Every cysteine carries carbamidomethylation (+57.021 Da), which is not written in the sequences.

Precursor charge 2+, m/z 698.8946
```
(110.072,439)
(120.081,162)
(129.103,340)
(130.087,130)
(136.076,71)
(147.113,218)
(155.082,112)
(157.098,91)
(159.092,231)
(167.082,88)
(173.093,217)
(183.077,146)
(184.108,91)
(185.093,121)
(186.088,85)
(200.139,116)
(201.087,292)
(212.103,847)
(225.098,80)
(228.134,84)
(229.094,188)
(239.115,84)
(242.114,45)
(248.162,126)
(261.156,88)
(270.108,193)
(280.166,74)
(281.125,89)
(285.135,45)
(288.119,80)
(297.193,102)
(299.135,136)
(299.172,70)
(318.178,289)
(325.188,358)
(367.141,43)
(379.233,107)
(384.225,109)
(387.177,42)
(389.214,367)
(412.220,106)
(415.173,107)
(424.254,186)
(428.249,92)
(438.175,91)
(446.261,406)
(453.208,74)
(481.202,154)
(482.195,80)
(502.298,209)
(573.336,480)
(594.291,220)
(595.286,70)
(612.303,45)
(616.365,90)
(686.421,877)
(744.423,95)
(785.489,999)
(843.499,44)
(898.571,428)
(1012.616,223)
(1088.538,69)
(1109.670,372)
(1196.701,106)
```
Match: Q[+0.9840]ASPNIVIALAGNK 99%
Modifications: deamidation on Q1; Mass error: +1.8 ppm; Intensity explained: 72%; Bond coverage: 12 of 13; Protein match: Ras-related protein Rab-5C (RAB5C, P51148); Residues: 122-135; Protein's organism: Homo sapiens; Neutral mass: 1395.775 Da; Residues the ladder does not order: Q1-A2
Fragment assignments: 129.10 = y1-H2O, 130.09 = y1-NH3, 147.11 = y1, 157.10 = internal-SP-CO, 167.08 = internal-SP-H2O, 173.09 = a2, 183.08 = b2-H2O, 184.11 = internal-PN-CO, 185.09 = internal-SP, 200.14 = internal-NI-CO, 201.09 = b2, 212.10 = internal-PN, 228.13 = internal-NI, 261.16 = y2, 270.11 = b3-H2O, 281.13 = internal-SPN-H2O, 288.12 = b3, 299.14 = internal-SPN, 318.18 = y3, 325.19 = internal-PNI, 389.21 = y4, 412.22 = internal-SPNI, 424.25 = internal-PNIV, 481.20 = b5-H2O, 502.30 = y5, 573.34 = y6, 594.29 = b6-H2O, 612.30 = b6, 686.42 = y7, 785.49 = y8, 898.57 = y9, 1012.62 = y10, 1109.67 = y11, 1196.70 = y12

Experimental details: The specimen is from Homo sapiens. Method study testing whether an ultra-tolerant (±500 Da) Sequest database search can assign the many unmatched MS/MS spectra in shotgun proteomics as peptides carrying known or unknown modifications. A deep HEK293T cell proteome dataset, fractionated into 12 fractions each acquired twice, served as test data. Sample details: strain: HEK293T; material: cells; method: Q Exactive, data-dependent MS/MS. Protein digestion was performed with trypsin. MS/MS fragmentation: HCD.